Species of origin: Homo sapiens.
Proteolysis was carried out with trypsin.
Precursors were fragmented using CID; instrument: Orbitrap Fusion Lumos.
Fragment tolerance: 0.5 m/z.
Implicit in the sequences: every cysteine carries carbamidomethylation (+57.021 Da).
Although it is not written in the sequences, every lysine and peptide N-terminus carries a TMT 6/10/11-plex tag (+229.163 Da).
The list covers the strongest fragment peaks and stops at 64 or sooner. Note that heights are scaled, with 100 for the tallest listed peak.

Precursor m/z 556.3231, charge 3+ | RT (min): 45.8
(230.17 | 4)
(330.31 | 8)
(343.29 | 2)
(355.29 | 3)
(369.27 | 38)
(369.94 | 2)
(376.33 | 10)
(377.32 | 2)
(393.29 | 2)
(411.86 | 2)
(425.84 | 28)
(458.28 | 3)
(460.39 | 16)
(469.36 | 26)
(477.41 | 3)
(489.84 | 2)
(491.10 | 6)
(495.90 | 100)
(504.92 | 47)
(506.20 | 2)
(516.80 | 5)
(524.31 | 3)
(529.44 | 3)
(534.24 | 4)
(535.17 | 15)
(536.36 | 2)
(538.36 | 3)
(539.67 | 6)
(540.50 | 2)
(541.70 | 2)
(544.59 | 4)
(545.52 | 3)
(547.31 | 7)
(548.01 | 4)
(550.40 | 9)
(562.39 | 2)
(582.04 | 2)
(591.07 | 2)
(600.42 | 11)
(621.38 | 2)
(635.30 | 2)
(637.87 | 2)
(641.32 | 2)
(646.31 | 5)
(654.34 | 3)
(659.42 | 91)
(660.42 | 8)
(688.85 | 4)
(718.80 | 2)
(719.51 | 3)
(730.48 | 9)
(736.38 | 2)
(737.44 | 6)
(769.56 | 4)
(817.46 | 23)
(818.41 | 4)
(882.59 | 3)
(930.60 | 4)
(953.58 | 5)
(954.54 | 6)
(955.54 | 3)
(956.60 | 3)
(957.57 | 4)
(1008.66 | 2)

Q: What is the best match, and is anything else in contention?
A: SPSVHISAPGEK
Estimated probability: 99%

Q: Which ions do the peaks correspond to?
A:
m/z 495.90: b8-H2O++
m/z 659.42: y4
m/z 504.92: b8++
m/z 369.27: b5++
m/z 425.84: b6++
m/z 469.36: b7++
m/z 817.46: y6
m/z 460.39: b7-H2O++
m/z 600.42: b4
m/z 376.33: y1
m/z 730.48: y5
m/z 550.40: precursor-H2O+++
m/z 660.42: y4 isotope
m/z 737.44: b5
m/z 818.41: y6 isotope
m/z 930.60: y7
m/z 719.51: b5-H2O
m/z 562.39: y3
m/z 377.32: y1 isotope
m/z 1008.66: b8

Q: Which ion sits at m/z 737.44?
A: For m/z 737.44, the assignment is b5: the first 5 residues (SPSVH), charge 1+.

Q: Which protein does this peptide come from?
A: RNA exonuclease 1 homolog (REXO1, Q8N1G1), residues 719 to 730.

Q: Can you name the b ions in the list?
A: b4, b5, b6, b7 and b8.